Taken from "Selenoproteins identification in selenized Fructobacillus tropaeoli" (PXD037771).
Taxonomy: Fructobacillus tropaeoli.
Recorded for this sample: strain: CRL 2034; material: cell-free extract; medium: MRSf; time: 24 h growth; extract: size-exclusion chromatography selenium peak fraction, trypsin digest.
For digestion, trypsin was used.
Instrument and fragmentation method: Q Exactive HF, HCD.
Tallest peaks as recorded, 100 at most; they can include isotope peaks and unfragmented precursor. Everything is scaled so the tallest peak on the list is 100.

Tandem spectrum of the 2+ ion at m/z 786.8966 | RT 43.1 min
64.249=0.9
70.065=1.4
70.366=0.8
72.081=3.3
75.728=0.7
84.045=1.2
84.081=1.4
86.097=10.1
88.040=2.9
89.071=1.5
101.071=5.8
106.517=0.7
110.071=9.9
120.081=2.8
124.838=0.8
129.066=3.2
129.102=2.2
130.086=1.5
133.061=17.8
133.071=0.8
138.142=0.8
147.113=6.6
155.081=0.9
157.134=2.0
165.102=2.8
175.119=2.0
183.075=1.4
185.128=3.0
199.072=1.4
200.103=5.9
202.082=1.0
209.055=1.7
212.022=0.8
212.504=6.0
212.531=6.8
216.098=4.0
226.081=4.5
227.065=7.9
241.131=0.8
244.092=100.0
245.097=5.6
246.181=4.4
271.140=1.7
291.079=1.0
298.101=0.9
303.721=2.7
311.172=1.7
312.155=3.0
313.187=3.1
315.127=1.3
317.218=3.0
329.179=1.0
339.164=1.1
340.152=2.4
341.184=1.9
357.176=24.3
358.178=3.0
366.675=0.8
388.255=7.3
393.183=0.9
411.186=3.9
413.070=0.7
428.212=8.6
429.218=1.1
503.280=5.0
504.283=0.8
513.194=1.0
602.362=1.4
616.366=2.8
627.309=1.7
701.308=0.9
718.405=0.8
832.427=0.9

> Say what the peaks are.
ion	m/z
b2	244.09
b3	357.18
imm L/I	86.10
b4	428.21
b2-NH3	227.07
y4	388.26
y1	147.11
internal AQ	200.10
imm Q	101.07
b2 M+1	245.10
y5	503.28
b2-H2O	226.08
y2	246.18
a2	216.10
b4-NH3	411.19
imm V	72.08
internal QIA	313.19
b3 M+1	358.18
internal IA	185.13
y3	317.22
a1	88.04
y6	616.37
b3-NH3	340.15
y1-H2O	129.10
internal IA-CO	157.13
internal AQA	271.14
b6	627.31
y1-NH3	130.09
imm K-NH3	84.08
imm E-H2O	84.05
b4 M+1	429.22
b3-H2O	339.16
a3	329.18
internal NS	202.08
y5 M+1	504.28

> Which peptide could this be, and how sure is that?
DQIAQANSEIDAAVK - 99%

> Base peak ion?
Ion: b2. m/z: 244.092. Corresponds to the first 2 residues (DQ), charge 1+.